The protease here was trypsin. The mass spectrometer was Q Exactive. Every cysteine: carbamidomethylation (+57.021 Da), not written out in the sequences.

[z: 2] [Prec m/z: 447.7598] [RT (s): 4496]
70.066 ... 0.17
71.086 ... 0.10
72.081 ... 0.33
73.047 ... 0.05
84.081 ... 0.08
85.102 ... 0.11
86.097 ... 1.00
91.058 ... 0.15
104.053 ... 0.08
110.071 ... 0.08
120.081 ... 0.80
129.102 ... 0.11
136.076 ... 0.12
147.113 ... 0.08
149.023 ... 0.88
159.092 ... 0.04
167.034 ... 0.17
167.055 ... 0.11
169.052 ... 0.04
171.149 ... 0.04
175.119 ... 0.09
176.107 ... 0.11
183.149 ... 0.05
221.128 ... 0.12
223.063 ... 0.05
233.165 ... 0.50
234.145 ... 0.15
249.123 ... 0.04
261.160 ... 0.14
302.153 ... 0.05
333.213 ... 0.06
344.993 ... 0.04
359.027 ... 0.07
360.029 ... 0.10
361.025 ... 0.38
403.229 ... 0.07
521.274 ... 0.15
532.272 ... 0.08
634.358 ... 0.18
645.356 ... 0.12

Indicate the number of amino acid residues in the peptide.
It has 8 residues.

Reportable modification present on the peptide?
No.

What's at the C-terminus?
The residue is lysine (K).

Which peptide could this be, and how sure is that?
LFIGMVSK (confidence 99%)

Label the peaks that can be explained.
86.097	imm L/I
120.081	imm F
233.165	a2
72.081	imm V
634.358	y6
521.274	y5
234.145	y2
261.160	b2
129.102	y1-H2O
84.081	imm K-NH3
147.113	y1
104.053	imm M
333.213	y3
302.153	int(IGM)

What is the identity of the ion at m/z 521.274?
The m/z 521.274 peak is y5, meaning the last 5 residues (GMVSK), charge 1+.

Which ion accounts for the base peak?
m/z 86.097 is due to imm L/I, that is, the immonium ion of leucine or isoleucine.

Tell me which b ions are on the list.
b2.